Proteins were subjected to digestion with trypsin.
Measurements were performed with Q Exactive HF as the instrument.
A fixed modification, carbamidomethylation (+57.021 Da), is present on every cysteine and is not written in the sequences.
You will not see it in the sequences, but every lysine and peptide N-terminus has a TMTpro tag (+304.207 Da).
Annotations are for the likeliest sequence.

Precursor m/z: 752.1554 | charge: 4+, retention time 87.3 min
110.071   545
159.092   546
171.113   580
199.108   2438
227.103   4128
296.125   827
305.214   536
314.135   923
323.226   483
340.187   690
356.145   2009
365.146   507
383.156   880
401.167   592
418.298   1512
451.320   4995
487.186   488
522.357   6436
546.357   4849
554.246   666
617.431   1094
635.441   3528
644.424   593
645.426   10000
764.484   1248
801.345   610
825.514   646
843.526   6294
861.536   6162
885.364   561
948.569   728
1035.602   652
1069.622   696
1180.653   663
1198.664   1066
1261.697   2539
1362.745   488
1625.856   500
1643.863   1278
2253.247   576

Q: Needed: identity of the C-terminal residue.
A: K, that is, lysine.

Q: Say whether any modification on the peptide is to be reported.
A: None.

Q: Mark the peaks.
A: y1 +K = 451.320, y2 +A = 522.357, y3 +L = 635.441, y4 +E = 764.484, y5 +P = 861.536, y6 +S = 948.569, y7 +S = 1035.602, y9 +PE = 1261.697, y10 +T = 1362.745, b1 +L = 418.298, b2 +Q = 546.357, b3 +V = 645.426, b5 +PT = 843.526, b7 +PE = 1069.622, b8 +E = 1198.664, b12 = 1643.863, b5-H2O = 825.514, b8-H2O = 1180.653, b12-H2O = 1625.856, a3 = 617.431, internal PT-CO = 171.113, internal PT = 199.108, internal PE = 227.103, internal PES-H2O = 296.125, internal PES = 314.135, internal PEL = 340.187, internal PEE = 356.145, internal PESS = 401.167, internal PEEM = 487.186, internal PTPEE = 554.246, tag ion = 305.214

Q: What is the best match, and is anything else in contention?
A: LQVPTPEEMSNLTPESSPELAK (0.99)

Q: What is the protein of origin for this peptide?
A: BR serine/threonine kinase 2 (Brsk2, A0A8I6ABA6), residues 620 to 641.

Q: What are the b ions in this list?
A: b1, b2, b3, b5, b7, b8 and b12.

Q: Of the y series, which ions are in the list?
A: y1, y2, y3, y4, y5, y6, y7, y9 and y10.